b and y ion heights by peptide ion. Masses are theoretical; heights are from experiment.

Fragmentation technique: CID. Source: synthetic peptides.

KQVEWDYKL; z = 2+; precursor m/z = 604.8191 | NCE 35
243.140	1	b4 2+
257.161	2	b2
260.197	8	y2
336.179	1	b5 2+
356.229	5	b3
362.687	1	y5 2+
423.260	61	y3
427.208	1	y6 2+
475.224	1	b7 2+
476.742	1	y7 2+
485.272	8	b4
538.287	6	y4
539.272	4	b8 2+
540.772	2	y8 2+
671.351	9	b5
724.366	10	y5
786.378	100	b6
853.409	8	y6
949.441	44	b7
952.477	15	y7
1077.536	5	b8
1080.536	18	y8

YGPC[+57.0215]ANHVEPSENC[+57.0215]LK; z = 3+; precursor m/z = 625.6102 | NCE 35
221.092	5	b2
260.197	1	y2
318.145	1	b3
332.160	1	y5 2+
375.676	1	y6 2+
400.661	8	b7 2+
420.228	1	y3
424.203	58	y7 2+
450.195	20	b8 2+
478.175	3	b4
488.724	1	y8 2+
514.716	71	b9 2+
534.270	5	y4
538.258	2	y9 2+
549.213	3	b5
563.243	5	b10 2+
606.759	11	b11 2+
606.788	11	y10 2+
663.255	10	b6
663.313	10	y5
663.809	10	y11 2+
671.280	2	b12 2+
699.328	15	y12 2+
728.302	1	b13 2+
750.345	8	y6
779.343	14	y13 2+
800.314	10	b7
808.317	8	b14 2+
827.869	76	y14 2+
847.398	100	y7
856.380	49	y15 2+
864.859	7	b15 2+
899.383	5	b8
976.440	30	y8
1028.425	18	b9
1075.509	4	y9
1125.478	1	b10
1212.510	1	b11
1212.568	1	y10
1397.648	1	y12

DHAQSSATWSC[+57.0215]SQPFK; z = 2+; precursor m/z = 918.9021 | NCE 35
294.181	3	y2
324.130	28	b3
391.234	61	y3
452.189	29	b4
519.293	4	y4
520.237	2	y8 2+
536.228	1	b10 2+
539.221	22	b5
606.279	16	y10 2+
606.325	16	y5
616.243	1	b11 2+
626.253	15	b6
649.795	1	y11 2+
659.759	2	b12 2+
693.311	1	y12 2+
697.290	27	b7
723.789	1	b13 2+
757.341	1	y13 2+
766.355	32	y6
772.315	1	b14 2+
792.859	12	y14 2+
798.338	31	b8
845.849	10	b15 2+
853.387	100	y7
861.389	83	y15 2+
984.417	38	b9
1039.467	67	y8
1071.449	14	b10
1140.514	86	y9
1211.551	50	y10
1231.480	10	b11
1298.583	54	y11
1318.512	8	b12
1385.615	87	y12
1446.570	67	b13
1513.674	36	y13
1543.623	1	b14
1584.711	62	y14
1690.691	4	b15
1721.770	1	y15

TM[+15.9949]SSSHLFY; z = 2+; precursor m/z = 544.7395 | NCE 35
182.081	18	y1
249.090	21	b2
290.150	1	y4 2+
324.126	5	b6 2+
329.150	42	y2
336.122	5	b3
377.182	1	y6 2+
380.668	34	b7 2+
423.154	6	b4
442.234	4	y3
454.203	100	b8 2+
494.216	7	y8 2+
510.186	1	b5
579.293	3	y4
647.245	14	b6
666.325	5	y5
753.357	10	y6
760.329	55	b7
840.389	83	y7
907.398	55	b8
987.424	1	y8

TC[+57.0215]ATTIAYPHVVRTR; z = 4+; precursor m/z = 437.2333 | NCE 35
144.761	1	y3 3+
175.119	2	y1
177.784	1	y4 3+
256.493	2	y6 3+
262.086	4	b2
266.172	1	y4 2+
276.167	1	y2
288.844	6	y7 3+
315.706	3	y5 2+
333.123	1	b3
343.198	6	y8 3+
366.877	9	y9 3+
384.235	5	y6 2+
404.572	6	y10 3+
432.762	10	y7 2+
438.254	1	y11 3+
471.937	4	y12 3+
490.922	1	b13 3+
495.616	7	y13 3+
514.293	27	y8 2+
524.605	1	b14 3+
531.336	2	y4
535.218	6	b5
549.812	100	y9 2+
606.354	22	y10 2+
608.295	1	b11 2+
630.405	5	y5
648.302	3	b6
656.878	3	y11 2+
657.829	4	b12 2+
707.402	1	y12 2+
719.339	5	b7
735.880	1	b13 2+
767.464	1	y6
864.516	1	y7
882.403	1	b8

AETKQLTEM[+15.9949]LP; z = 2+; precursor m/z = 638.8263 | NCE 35
201.087	1	b2
229.155	7	y2
302.135	2	b3
376.190	5	y3
430.230	4	b4
451.235	2	b8 2+
488.263	4	y8 2+
505.233	10	y4
524.753	40	b9 2+
538.786	5	y9 2+
558.288	10	b5
581.295	100	b10 2+
603.308	6	y10 2+
606.280	20	y5
671.372	22	b6
719.364	1	y6
772.420	13	b7
847.423	3	y7
901.463	10	b8
975.518	6	y8
1048.498	12	b9
1076.566	1	y9
1161.582	32	b10

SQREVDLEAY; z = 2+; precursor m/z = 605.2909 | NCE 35
182.081	8	y1
216.098	1	b2
253.118	16	y2
300.659	1	b5 2+
358.172	3	b6 2+
372.199	2	b3
382.161	4	y3
414.714	2	b7 2+
479.235	12	b8 2+
495.245	3	y4
497.746	1	y8 2+
514.754	100	b9 2+
561.775	1	y9 2+
600.310	2	b5
610.272	1	y5
709.340	1	y6
715.337	7	b6
828.421	18	b7
838.383	1	y7
957.464	36	b8
994.484	2	y8
1028.501	17	b9

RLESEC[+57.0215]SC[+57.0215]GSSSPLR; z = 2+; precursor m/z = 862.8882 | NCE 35
270.192	8	b2
288.203	2	y2
352.190	2	y7 2+
385.256	24	y3
399.235	42	b3
432.206	30	y8 2+
472.288	17	y4
486.267	21	b4
540.216	11	b9 2+
559.320	16	y5
583.732	5	b10 2+
615.310	74	b5
620.258	6	y11 2+
627.248	9	b11 2+
646.352	13	y6
670.764	8	b12 2+
703.373	25	y7
719.290	13	b13 2+
728.296	8	y13 2+
775.340	51	b6
775.832	51	b14 2+
784.838	11	y14 2+
950.436	23	y9
1022.403	21	b8
1079.424	18	b9
1110.467	96	y10
1166.457	29	b10
1239.509	21	y11
1253.489	30	b11
1326.541	100	y12
1340.521	72	b12
1437.573	6	b13
1455.584	31	y13
1550.657	48	b14
1568.668	47	y14

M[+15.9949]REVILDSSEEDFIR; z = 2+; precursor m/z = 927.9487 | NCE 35
288.203	1	y2
304.144	1	b2
433.186	1	b3
435.271	29	y3
437.229	2	b7 2+
448.211	1	y7 2+
480.745	1	b8 2+
524.261	5	b9 2+
532.255	3	b4
549.241	1	y9 2+
550.298	11	y4
645.339	3	b5
653.303	3	b11 2+
662.325	1	y11 2+
679.341	11	y5
758.423	10	b6
776.380	2	y13 2+
784.351	2	b13 2+
808.384	17	y6
840.893	2	b14 2+
854.431	6	y14 2+
873.450	71	b7
960.482	1	b8
982.448	100	y8
1047.514	2	b9
1097.475	8	y9
1176.557	7	b10
1210.559	6	y10
1305.599	8	b11
1323.643	6	y11
1420.626	16	b12
1422.711	10	y12
1551.754	4	y13
1567.694	1	b13
1680.779	3	b14
1707.855	1	y14

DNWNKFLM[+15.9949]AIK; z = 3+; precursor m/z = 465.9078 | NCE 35
147.113	1	y1
166.121	1	y3 2+
230.077	10	b2
239.638	1	y4 2+
260.197	1	y2
296.180	3	y5 2+
329.651	2	b5 2+
331.234	4	y3
369.715	5	y6 2+
403.185	3	b6 2+
416.156	3	b3
433.762	7	y7 2+
459.727	19	b7 2+
478.269	16	y4
490.784	28	y8 2+
530.199	1	b4
533.245	1	b8 2+
568.763	5	b9 2+
583.823	100	y9 2+
591.353	16	y5
625.305	2	b10 2+
658.294	2	b5
738.422	4	y6
805.363	3	b6
866.517	1	y7
918.447	1	b7
1136.519	1	b9